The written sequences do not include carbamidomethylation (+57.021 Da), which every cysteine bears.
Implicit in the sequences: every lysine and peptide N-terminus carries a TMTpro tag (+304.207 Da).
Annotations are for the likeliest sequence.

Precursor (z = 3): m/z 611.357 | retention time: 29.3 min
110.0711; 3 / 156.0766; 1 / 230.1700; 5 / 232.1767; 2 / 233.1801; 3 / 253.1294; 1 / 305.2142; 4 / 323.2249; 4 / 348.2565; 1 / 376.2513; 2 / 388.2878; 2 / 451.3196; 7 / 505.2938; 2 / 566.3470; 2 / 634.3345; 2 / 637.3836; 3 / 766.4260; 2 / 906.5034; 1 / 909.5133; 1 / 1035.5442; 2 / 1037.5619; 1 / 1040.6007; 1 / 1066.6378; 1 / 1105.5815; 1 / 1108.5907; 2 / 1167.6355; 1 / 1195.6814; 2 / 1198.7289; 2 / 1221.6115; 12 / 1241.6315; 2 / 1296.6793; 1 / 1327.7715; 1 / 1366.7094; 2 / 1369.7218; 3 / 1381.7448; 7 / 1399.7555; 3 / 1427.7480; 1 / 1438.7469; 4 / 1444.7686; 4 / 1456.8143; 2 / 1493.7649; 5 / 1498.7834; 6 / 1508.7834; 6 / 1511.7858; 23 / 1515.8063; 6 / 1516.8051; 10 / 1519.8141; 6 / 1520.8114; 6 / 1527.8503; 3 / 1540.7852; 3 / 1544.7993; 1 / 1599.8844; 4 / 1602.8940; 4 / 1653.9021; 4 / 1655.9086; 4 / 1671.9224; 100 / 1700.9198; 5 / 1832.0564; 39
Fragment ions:
y1 +K 451.3196
y2 +D 566.3470
y3 +A 637.3836
y4 +E 766.4260
y5 +K 1198.7289
y6 +E 1327.7715
y7 +E 1456.8143
b1 +A 376.2513
b2 +E 505.2938
b3 +E 634.3345
b4 +K 1066.6378
b5 +E 1195.6814
b7 +AD 1381.7448
a1 348.2565
precursor 1832.0564
cleaved tag 305.2142
Hits:
1) AEEKEADK - 90%
PTMs: only the fixed ones
Elemental formula: C61[13C]21H137N13[15N]6O26
Cleavages seen: 7 of 7
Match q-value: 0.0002
Source protein: Brain acid soluble protein 1 (Basp1, Q05175)
Protein positions: 69-76
Taxon: Rattus norvegicus
Measured neutral mass: 1831.049 Da

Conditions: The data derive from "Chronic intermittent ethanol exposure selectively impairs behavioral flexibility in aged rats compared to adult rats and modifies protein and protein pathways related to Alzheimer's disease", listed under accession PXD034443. Sample from Rattus norvegicus. Recorded for this sample: material: hippocampus; time: aged (70 weeks old at start); tmt mix: ethanol gavage and water gavage rats; fraction: 21. Cleavage enzyme: trypsin. Analysis was carried out on Q Exactive HF.